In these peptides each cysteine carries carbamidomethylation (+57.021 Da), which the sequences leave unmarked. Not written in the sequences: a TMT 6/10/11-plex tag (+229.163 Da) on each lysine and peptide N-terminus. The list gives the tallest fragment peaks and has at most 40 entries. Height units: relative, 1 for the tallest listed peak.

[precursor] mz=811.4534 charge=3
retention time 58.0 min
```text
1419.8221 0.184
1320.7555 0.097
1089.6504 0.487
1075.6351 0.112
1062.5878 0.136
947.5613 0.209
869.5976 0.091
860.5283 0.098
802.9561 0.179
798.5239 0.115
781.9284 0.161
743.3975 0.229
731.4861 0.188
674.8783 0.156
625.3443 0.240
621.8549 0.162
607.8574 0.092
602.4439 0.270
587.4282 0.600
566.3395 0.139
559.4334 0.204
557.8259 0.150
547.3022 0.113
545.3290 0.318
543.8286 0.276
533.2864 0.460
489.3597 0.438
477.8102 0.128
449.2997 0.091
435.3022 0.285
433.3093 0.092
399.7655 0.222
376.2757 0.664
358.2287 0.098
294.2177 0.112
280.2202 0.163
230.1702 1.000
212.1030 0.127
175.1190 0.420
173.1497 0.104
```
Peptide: KPNVGCQQDSEELLK (confidence 0.99)
Chemical formula: C96[13C]12H181N24[15N]3O33S
Calculated monoisotopic mass: 2431.3349 Da
Precursor error: +1.4 ppm
Matched intensity: 55%
Bond coverage: 13 of 14
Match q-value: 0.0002
Organism: Homo sapiens
Observed mass: 2431.338 Da
Annotated peaks: 376.2757 y1 +K; 489.3597 y2 +L; 602.4439 y3 +L; 731.4861 y4 +E; 860.5283 y5 +E; 947.5613 y6 +S; 1062.5878 y7 +D; 587.4282 b1 +K; 294.2177 b1++; 798.5239 b3 +PN; 399.7655 b3++; 449.2997 b4++ +V; 477.8102 b5++ +G; 557.8259 b6++ +C; 621.8549 b7++ +Q; 743.3975 b9++ +QD; 559.4334 a1; 212.1030 PN internal; 230.1702 tag ion

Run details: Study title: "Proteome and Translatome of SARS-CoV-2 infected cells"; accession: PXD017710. The sample originates from Homo sapiens. Sample conditions: run type: fraction series; material: cells; fraction: 5. The sample was digested using trypsin. Spectra were recorded on Q Exactive HF using HCD fragmentation.